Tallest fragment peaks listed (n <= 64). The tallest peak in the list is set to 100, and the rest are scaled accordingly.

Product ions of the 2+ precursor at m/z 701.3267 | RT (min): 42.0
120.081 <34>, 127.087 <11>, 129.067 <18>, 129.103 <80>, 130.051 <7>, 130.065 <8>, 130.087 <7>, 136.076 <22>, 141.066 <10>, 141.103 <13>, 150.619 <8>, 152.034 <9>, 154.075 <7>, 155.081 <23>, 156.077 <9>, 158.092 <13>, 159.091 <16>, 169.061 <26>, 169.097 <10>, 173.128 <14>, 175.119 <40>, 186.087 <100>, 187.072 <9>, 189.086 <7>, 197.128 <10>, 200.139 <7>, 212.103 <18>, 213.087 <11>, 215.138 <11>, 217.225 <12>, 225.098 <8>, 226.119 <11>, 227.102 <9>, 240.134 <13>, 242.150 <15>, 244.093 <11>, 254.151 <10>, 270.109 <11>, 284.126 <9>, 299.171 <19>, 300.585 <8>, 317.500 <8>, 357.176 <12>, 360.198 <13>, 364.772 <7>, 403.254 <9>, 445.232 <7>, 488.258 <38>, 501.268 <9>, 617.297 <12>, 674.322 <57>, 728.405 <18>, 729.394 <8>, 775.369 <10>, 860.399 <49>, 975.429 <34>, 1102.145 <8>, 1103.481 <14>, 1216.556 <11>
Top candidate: GQLQDWGEGAANR
Confidence in the match: almost certain, 99%
Modifications: none
Chemical formula: C58H88N20O21
Monoisotopic mass: 1400.6433 Da
Cleavages seen: 9 of 12
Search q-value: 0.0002
Residues whose order the peaks leave open: G1-Q2, G9-A10, A11-N12
Labelled peaks: y1 at 175.119; y3 at 360.198; y5 at 488.258; y6 at 617.297; y7 at 674.322; y8 at 860.399; y9 at 975.429; y10 at 1103.481; y11 at 1216.556; b2 at 186.087; b3 at 299.171; b2-NH3 at 169.061; a2 at 158.092; int GA at 129.067; int GE at 187.072; int QL at 242.150; int QD at 244.093; int LQD at 357.176; imm(W) at 159.091

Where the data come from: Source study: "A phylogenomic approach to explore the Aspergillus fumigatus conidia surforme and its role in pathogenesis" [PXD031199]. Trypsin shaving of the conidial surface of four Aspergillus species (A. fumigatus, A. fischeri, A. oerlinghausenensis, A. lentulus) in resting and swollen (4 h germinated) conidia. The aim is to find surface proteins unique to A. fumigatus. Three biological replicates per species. Cleavage enzyme: trypsin. Instrument | Q Exactive HF.